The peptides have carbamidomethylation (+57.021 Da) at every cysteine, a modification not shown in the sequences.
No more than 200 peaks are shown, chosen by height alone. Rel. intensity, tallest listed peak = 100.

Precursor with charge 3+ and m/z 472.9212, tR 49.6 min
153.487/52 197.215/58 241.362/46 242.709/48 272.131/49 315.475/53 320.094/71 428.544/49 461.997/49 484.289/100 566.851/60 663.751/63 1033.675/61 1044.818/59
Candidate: RDVLPDPLYNSK (confidence 60%); or other (confidence 40%)
Observed mass: 1415.742 Da
Ion assignments:
272.13	b2
484.29	b4

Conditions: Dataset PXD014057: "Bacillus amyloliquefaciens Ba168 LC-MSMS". organism=Bacillus amyloliquefaciens. Shotgun proteomic profiling of the secreted proteins of the biocontrol strain Bacillus amyloliquefaciens Ba168 to identify antimicrobial proteins active against apple blue mold (Penicillium expansum). A single culture supernatant protein sample was analysed; no comparative groups. The peptides come from proteins digested with trypsin. Instrument used: Q Exactive.